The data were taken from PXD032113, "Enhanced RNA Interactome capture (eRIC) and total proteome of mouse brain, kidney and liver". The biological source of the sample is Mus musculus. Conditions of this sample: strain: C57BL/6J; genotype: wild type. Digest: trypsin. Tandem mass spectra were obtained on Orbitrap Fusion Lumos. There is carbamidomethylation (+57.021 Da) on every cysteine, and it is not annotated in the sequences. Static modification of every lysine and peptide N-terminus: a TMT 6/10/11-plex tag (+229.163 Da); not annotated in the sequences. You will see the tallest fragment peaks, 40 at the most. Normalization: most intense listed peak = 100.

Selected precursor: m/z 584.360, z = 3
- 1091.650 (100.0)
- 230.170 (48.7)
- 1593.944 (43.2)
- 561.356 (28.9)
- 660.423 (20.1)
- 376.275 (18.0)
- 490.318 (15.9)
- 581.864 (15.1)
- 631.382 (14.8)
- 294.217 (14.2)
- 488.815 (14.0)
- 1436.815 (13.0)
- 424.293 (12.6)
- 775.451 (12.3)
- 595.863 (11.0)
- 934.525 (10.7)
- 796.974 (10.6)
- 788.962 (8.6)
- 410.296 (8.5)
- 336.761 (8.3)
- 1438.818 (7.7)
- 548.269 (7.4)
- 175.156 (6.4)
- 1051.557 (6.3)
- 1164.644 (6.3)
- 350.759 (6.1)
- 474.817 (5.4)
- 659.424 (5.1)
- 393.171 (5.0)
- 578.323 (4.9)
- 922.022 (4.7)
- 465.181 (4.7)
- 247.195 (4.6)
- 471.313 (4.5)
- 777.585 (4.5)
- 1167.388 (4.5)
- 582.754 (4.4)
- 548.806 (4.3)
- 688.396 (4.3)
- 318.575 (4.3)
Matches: {"KLFEDVANK": "firm"}
Chemical formula: C72[13C]12H138N15[15N]3O21
Monoisotopic mass: 1750.0598 Da
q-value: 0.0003
From protein: Ubiquitin carboxyl-terminal hydrolase 47 (Usp47, Q8BY87)
Protein's organism: Mus musculus
Residues the ladder does not order: none
Ion assignments:
  376.275 y1
  490.318 y2
  561.356 y3
  660.423 y4
  775.451 y5
  1051.557 y7
  1164.644 y8
  294.217 b1(2+)
  350.759 b2(2+)
  424.293 b3(2+)
  488.815 b4(2+)
  1091.650 b5
  595.863 b6(2+)
  631.382 b7(2+)
  688.396 b8(2+)
  230.170 cleaved tag